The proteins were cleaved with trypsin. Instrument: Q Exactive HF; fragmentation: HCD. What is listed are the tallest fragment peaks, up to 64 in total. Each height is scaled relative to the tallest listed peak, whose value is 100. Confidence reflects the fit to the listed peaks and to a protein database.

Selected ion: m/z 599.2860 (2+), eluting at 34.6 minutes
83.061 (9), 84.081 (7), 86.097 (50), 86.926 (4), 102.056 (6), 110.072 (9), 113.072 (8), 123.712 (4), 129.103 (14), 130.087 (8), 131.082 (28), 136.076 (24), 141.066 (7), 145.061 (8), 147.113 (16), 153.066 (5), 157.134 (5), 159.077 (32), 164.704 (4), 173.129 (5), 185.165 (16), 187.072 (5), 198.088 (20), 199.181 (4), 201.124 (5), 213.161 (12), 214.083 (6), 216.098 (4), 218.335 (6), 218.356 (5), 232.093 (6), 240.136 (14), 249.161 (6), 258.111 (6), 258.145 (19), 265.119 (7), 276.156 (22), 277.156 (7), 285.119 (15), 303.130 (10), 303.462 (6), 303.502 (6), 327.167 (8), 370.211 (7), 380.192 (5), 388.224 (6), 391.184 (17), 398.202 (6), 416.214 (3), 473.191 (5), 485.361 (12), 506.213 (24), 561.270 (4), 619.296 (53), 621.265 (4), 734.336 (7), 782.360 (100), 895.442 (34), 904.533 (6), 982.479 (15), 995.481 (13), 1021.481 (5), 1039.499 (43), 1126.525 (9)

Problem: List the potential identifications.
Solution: ASGSLYLDDEK
Estimated confidence: secure, 99%
Alternatives: -

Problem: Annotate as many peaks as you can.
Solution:
* 84.081 = imm(K-NH3)
* 86.097 = imm(L/I)
* 102.056 = imm(E)
* 129.103 = y1-H2O
* 130.087 = y1-NH3
* 131.082 = a2
* 136.076 = imm(Y)
* 141.066 = b2-H2O
* 145.061 = SG internal
* 147.113 = y1
* 159.077 = b2
* 173.129 = SL-CO internal
* 198.088 = b3-H2O
* 201.124 = SL internal
* 214.083 = SGS-H2O internal
* 216.098 = b3
* 232.093 = SGS internal
* 249.161 = LY-CO internal
* 258.145 = y2-H2O
* 276.156 = y2
* 277.156 = LY internal
* 285.119 = b4-H2O
* 303.130 = b4
* 388.224 = a5
* 391.184 = y3
* 398.202 = b5-H2O
* 416.214 = b5
* 473.191 = LDDE internal
* 506.213 = y4
* 561.270 = b6-H2O
* 619.296 = y5
* 782.360 = y6
* 895.442 = y7
* 982.479 = y8
* 1021.481 = y9-H2O
* 1039.499 = y9
* 1126.525 = y10

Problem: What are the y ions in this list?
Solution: y1, y2, y3, y4, y5, y6, y7, y8, y9 and y10.

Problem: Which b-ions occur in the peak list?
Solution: b2, b3, b4 and b5.